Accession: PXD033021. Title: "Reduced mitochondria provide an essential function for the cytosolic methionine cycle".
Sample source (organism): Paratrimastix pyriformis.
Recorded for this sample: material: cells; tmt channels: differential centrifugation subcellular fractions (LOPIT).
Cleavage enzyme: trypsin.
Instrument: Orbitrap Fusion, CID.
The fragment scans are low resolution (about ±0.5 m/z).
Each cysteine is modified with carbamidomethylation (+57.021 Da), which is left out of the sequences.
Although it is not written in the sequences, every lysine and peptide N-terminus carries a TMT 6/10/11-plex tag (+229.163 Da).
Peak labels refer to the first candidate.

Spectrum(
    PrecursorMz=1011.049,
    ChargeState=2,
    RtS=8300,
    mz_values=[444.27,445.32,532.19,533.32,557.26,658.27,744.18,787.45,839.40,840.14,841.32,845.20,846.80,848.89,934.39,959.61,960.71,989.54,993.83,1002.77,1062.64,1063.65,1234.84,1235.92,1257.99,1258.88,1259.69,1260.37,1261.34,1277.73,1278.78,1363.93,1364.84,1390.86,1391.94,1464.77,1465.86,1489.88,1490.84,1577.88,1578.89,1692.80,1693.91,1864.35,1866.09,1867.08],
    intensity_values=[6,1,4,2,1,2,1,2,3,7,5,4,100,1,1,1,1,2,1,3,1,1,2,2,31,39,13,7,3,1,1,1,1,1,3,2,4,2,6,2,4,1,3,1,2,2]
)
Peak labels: 532.19 -> y4 | 846.80 -> y14++ | 444.27 -> b2 | 787.45 -> b5 | 1062.64 -> b7 | 1277.73 -> b9 | 1489.88 -> b11 | 1002.77 -> precursor-NH3++ | 445.32 -> b2 M+1
Top candidate: VDITEFQTNLVPYPR, near certain, 99%
Mods: only the fixed ones
Chemical formula: C90[13C]4H146N21[15N]O27
Matched intensity: 42%
Cleavages seen: 6 of 14
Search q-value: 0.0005
Protein's organism: Paratrimastix pyriformis
Precursor neutral mass: 2020.083 Da